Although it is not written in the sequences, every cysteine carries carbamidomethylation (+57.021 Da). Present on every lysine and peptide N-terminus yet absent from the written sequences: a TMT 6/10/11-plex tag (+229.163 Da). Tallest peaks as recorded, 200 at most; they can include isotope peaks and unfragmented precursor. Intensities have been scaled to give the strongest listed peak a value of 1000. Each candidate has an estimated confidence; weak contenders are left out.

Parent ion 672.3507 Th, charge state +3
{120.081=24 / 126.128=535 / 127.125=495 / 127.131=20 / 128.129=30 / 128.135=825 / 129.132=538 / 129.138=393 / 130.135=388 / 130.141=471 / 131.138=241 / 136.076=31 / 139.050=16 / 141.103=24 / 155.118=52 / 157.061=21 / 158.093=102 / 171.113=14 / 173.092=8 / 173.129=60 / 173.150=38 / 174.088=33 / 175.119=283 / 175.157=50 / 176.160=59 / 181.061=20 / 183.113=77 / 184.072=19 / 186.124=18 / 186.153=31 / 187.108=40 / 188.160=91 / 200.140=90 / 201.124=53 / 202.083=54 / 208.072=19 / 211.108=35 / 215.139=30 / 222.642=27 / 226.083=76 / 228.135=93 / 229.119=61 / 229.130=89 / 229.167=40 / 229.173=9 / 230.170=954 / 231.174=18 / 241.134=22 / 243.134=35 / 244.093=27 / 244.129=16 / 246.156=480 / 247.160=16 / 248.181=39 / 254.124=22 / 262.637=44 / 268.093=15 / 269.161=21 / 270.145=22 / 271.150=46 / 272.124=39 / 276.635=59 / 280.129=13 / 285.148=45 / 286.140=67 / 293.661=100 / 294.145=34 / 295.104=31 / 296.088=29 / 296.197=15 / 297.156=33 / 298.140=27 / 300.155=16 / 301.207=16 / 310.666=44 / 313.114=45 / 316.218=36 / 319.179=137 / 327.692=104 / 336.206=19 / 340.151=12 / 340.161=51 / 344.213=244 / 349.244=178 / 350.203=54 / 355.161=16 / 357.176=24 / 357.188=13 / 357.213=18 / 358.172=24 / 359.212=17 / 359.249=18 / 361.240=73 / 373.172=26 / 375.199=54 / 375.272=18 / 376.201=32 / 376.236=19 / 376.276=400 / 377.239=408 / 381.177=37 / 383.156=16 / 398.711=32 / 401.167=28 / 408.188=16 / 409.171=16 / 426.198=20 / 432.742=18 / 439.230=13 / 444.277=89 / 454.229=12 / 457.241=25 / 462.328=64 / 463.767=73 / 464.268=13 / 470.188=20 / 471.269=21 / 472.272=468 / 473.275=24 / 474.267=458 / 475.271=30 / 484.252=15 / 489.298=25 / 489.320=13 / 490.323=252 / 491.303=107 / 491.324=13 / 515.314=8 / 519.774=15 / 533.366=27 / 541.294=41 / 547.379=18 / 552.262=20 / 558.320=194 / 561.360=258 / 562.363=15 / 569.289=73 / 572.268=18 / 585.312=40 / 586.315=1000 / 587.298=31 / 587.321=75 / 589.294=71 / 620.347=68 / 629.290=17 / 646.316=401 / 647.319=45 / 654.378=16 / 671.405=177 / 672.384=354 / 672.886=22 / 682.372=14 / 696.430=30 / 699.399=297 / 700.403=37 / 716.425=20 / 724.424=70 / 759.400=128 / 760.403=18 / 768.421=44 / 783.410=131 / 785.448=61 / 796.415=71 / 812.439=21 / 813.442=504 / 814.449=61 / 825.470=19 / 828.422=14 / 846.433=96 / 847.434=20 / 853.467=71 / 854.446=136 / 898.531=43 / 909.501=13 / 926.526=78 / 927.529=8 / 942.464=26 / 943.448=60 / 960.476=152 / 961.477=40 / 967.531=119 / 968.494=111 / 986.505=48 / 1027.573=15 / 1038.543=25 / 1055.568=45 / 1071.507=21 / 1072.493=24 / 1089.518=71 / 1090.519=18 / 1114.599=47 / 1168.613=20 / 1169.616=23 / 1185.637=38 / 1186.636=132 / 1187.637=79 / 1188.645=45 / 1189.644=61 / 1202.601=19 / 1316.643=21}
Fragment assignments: b3 at 586.315, cleaved tag at 230.170, tag reporter at 128.135, tag reporter at 129.132, tag reporter at 126.128, b5 at 813.442, tag reporter at 127.125, y2 at 246.156, tag reporter at 130.141, b2 at 472.272, y4 at 474.267, y6 at 646.316, tag reporter at 129.138, tag reporter at 130.135, b4 at 699.399, y1 at 175.119, b1 at 344.213, tag reporter at 131.138, a3 at 558.320, a4 at 671.405, y9 at 960.476, y7 at 759.400, y1-NH3 at 158.093, y8 at 846.433, internal NI at 228.135, internal NI-CO at 200.140, a2 at 444.277, y2-NH3 at 229.130, b6 at 926.526, internal SL-H2O at 183.113, internal EN-H2O at 226.083, b3 isotope at 587.321, b3-NH3 at 569.289, b5-NH3 at 796.415, y5 at 589.294, y10 at 1089.518, internal LGD at 286.140, b5 isotope at 814.449, a5 at 785.448, internal VE at 229.119, y9-NH3 at 943.448, internal SL-CO at 173.129, internal NS at 202.083, y3 at 375.199, internal SL at 201.124, y6 isotope at 647.319, b7 at 1055.568, a6 at 898.531, y9 isotope at 961.477, internal GDV at 272.124, b4 isotope at 700.403, a1 at 316.218, internal LE at 243.134, internal VE-H2O at 211.108, internal NS-CO at 174.088, internal LE-CO at 215.139, y4 isotope at 475.271, tag reporter at 128.129, internal GDVE at 401.167, internal EN at 244.093, internal SLGD at 373.172, y9-H2O at 942.464, y4-NH3 at 457.241, b7-NH3 at 1038.543, b2 isotope at 473.275, y10-NH3 at 1072.493, internal NLE at 357.176, y3-NH3 at 358.172, b8 at 1169.616, y12 at 1316.643, y10-H2O at 1071.507, y8 isotope at 847.434, tag reporter at 127.131, y11 at 1202.601, internal NS-H2O at 184.072, y10 isotope at 1090.519, y7 isotope at 760.403, y5-NH3 at 572.268, cleaved tag isotope at 231.174, y6-NH3 at 629.290, internal VEA at 300.155, y2 isotope at 247.160, a7 at 1027.573, y8-H2O at 828.422, b4-NH3 at 682.372, internal LG at 171.113, b6-NH3 at 909.501, y3-H2O at 357.188, b6 isotope at 927.529
Peptide: NQNINLENSLGDVEAR - 99%
Elemental formula: C80[13C]4H140N25[15N]O31; Monoisotopic mass: 2014.0282 Da; Precursor mass error: +1.0 ppm; Matched intensity: 68%; Cleavages seen: 15 of 15; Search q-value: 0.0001; From protein: Keratin, type I cytoskeletal 18 (Krt18, P05784); Protein positions: 308-323; Neutral mass: 2014.030 Da

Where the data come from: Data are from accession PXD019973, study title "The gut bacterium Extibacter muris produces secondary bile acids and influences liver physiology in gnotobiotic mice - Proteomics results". The sample originates from Mus musculus. The sample was digested using trypsin. Acquisition instrument: Q Exactive HF.